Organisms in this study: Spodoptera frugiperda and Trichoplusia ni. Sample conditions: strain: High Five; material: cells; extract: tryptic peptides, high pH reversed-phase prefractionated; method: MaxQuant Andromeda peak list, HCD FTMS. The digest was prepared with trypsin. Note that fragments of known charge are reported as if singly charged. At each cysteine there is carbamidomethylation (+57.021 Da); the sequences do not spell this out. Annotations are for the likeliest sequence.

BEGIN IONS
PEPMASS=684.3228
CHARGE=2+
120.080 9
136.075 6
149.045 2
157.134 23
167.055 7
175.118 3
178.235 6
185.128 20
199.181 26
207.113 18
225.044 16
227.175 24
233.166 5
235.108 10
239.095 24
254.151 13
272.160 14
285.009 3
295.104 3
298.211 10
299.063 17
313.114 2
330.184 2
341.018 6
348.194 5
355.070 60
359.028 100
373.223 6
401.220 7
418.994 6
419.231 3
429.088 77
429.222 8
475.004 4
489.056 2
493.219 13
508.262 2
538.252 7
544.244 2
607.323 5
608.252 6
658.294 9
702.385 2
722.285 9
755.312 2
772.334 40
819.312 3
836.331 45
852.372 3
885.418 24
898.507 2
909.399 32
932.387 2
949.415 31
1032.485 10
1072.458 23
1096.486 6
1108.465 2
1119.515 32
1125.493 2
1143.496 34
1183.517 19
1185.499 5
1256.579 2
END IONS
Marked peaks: y(1) at 175.12 | y(4) at 493.22 | y(5) at 608.25 | y(6) at 722.29 | y(7) at 836.33 | y(8) at 949.42 | y(9) at 1096.49 | y(10) at 1183.52 | b(2) at 185.13 | b(3) at 272.16 | b(4) at 419.23 | y(4)-CH4SO at 429.22 | y(5)-CH4SO at 544.24 | y(6)-CH4SO at 658.29 | y(7)-CH4SO at 772.33 | y(7)-NH3 at 819.31 | y(8)-CH4SO at 885.42 | y(8)-NH3 at 932.39 | y(9)-CH4SO at 1032.49 | y(10)-CH4SO at 1119.52 | b(3)-H2O at 254.15 | b(4)-H2O at 401.22 | a(2) at 157.13 | int(LSF-H2O) at 330.18 | int(LSF) at 348.19 | Imm-F at 120.08
Candidate: ALSFLNNDGNM[+15.9949]R
P(correct): 0.99
Molecular formula: C56H90N18O20S
Precursor error: +0.8 ppm
Intensity explained: 39%
Cleavages seen: 8 of 11
Neutral mass: 1366.631 Da
Order taken from the database: A1-L2, G9-M11